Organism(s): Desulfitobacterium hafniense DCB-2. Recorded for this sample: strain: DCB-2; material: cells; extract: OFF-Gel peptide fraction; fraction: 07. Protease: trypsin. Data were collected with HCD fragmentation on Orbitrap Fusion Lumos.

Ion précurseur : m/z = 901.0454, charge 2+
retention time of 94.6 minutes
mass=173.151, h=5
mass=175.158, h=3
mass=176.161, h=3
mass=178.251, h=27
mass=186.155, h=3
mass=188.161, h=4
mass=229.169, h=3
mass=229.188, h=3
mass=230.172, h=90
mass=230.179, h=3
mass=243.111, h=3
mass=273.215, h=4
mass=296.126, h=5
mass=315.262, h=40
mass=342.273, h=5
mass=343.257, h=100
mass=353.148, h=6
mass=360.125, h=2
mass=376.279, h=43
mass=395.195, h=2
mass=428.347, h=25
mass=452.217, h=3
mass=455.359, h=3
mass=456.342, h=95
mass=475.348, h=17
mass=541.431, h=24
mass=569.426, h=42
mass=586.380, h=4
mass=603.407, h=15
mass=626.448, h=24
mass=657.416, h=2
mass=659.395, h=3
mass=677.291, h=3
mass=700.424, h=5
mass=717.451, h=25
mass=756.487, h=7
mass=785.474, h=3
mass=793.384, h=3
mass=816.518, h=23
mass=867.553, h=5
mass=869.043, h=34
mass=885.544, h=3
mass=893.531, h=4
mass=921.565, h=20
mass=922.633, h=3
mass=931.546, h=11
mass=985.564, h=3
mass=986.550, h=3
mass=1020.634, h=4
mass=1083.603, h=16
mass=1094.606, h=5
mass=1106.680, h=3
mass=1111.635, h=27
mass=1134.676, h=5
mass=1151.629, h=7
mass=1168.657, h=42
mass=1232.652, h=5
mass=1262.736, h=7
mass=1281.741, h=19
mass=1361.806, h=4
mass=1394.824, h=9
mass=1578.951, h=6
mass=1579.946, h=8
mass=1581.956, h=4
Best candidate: (tmt)-LIIGPM(ox)DVNQVK(tmt)
Match probability: 99%
Next best: n/a
Modified residues: a TMT 6/10/11-plex tag on the N-terminus, oxidation on M6 and a TMT 6/10/11-plex tag on K12
Cleavages seen: 10 of 11
From protein: Phosphodiester glycosidase domain-containing protein (Dhaf_2779, B8FX84)
Species: Desulfitobacterium hafniense
What each peak is: 230.172 intact tag, 243.111 int. NQ, 315.262 a1, 343.257 b1, 360.125 int. PM(ox)D, 376.279 y1, 428.347 a2, 456.342 b2, 475.348 y2, 541.431 a3, 569.426 b3, 586.380 y3-NH3, 603.407 y3, 626.448 b4, 700.424 y4-NH3, 717.451 y4, 816.518 y5, 869.043 precursor-CH4SO++, 921.565 b7-CH4SO, 931.546 y6, 985.564 b7, 1020.634 b8-CH4SO, 1111.635 y8-CH4SO, 1134.676 b9-CH4SO, 1168.657 y9-CH4SO, 1232.652 y9, 1262.736 b10-CH4SO, 1281.741 y10-CH4SO, 1361.806 b11-CH4SO, 1394.824 y11-CH4SO